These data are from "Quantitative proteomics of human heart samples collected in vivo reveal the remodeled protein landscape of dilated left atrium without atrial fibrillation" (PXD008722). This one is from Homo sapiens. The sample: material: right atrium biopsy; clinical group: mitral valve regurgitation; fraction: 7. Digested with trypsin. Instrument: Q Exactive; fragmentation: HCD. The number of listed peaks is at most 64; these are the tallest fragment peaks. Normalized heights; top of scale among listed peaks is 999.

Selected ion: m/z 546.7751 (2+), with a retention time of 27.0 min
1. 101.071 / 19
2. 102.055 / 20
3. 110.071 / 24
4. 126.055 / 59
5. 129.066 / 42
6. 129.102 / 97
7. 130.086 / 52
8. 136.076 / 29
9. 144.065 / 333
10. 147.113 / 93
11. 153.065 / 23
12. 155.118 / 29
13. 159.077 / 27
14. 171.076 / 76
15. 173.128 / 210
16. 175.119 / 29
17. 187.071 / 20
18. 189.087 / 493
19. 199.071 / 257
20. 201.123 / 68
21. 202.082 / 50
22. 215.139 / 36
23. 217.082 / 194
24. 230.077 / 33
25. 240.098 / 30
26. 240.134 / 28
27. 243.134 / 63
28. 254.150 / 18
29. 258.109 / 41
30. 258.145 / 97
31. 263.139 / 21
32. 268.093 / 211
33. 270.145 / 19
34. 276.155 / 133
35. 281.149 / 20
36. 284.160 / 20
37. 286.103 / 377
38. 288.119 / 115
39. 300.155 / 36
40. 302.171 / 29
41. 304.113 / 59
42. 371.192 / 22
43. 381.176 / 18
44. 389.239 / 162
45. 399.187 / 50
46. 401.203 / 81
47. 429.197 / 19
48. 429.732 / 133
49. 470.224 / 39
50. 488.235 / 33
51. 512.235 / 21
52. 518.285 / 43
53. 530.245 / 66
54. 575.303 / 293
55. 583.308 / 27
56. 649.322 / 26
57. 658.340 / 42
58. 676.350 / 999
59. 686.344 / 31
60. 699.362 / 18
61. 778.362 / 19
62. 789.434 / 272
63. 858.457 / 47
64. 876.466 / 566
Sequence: DTSITGELEK (near certain)
Molecular formula: C45H77N11O20; Mass error: +0.9 ppm; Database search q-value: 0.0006; Organism: Homo sapiens; Neutral mass: 1091.536 Da; Residues whose order the peaks leave open: D1-T2
Annotation: y6 676.350, y8 876.466, a2 189.087, b3-H2O 286.103, y5 575.303, y7 789.434, b2-H2O 199.071, int. SI-CO 173.128, b2 217.082, y3 389.239, y8-H2O^2 429.732, y2 276.155, int. TGE 288.119, y2-H2O 258.145, y1-H2O 129.102, y1 147.113, int. ITGE 401.203, int. SI 201.123, int. EL 243.134, b3 304.113, y1-NH3 130.086, b4-H2O 399.187, y8-H2O 858.457, y4 518.285, y6-H2O 658.340, int. GEL 300.155, int. IT 215.139, int. TSI 302.171, int. TG 159.077, int. TSI-H2O 284.160, imm. E 102.055, int. GE 187.071, int. GELE 429.197